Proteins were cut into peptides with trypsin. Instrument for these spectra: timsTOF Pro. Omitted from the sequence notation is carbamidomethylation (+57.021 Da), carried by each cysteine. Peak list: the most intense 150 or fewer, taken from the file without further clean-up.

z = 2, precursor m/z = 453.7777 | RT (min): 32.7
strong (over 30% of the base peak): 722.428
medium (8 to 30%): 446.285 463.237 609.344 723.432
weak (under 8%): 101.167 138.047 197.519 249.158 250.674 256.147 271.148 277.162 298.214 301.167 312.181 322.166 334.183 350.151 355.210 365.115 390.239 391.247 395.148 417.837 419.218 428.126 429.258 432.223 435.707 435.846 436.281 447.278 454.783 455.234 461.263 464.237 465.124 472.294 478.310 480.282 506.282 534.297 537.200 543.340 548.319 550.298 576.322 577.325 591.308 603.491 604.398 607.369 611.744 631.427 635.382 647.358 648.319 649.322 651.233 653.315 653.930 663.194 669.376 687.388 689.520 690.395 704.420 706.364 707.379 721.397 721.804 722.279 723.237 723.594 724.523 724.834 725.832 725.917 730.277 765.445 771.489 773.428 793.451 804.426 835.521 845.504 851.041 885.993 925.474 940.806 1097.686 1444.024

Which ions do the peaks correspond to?
446.285 (y3) | 609.344 (y4) | 722.428 (y5) | 835.521 (y6) | 298.214 (b3) | 647.358 (b5) | 429.258 (y3-NH3) | 350.151 (int. YW) | 390.239 (int. ILY) | 463.237 (int. LYW) | 576.322 (int. ILYW) | 464.237 (int. LYW isotope) | 577.325 (int. ILYW isotope) | 723.432 (y5 isotope)

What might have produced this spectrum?
AILYWLK
Confidence: fairly high, 90%